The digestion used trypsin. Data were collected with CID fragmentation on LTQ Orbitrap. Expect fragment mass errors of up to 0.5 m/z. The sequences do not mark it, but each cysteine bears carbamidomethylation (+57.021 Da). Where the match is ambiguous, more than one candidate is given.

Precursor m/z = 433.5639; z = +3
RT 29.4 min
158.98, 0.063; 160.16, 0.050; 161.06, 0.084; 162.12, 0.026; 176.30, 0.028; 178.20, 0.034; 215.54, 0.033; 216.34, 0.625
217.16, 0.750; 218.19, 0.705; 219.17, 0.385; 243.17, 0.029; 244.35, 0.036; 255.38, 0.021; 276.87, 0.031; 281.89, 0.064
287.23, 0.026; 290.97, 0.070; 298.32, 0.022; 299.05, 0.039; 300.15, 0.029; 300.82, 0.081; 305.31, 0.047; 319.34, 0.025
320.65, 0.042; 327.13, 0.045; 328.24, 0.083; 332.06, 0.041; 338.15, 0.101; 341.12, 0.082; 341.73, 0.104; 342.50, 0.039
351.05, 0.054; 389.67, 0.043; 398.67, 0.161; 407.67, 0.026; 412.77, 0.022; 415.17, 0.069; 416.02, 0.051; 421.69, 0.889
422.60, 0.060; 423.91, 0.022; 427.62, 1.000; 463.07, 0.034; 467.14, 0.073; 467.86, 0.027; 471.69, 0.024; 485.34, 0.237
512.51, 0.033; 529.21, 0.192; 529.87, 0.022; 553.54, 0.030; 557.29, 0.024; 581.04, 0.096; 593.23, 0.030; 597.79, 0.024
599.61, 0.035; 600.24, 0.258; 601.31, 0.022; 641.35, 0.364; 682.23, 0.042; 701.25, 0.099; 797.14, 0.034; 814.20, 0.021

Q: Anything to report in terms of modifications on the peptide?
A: No modifications to list.

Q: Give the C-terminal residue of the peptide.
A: The residue is arginine (R).

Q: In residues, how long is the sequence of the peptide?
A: Length: 10 residues.

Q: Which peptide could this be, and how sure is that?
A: QIDKLTDFYR (0.99)

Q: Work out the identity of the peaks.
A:
mz,ion
300.82,y(4)^2+
338.15,y(2)
341.12,b(6)-H2O^2+
398.67,b(7)-H2O^2+ or y(6)-H2O^2+
427.62,parent-H2O^3+
485.34,b(4) or y(3)
529.21,y(8)^2+
600.24,y(4)
601.31,y(4) isotope
701.25,y(5)

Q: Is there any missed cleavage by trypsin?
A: The enzyme failed to cut after K4, giving a count of 1.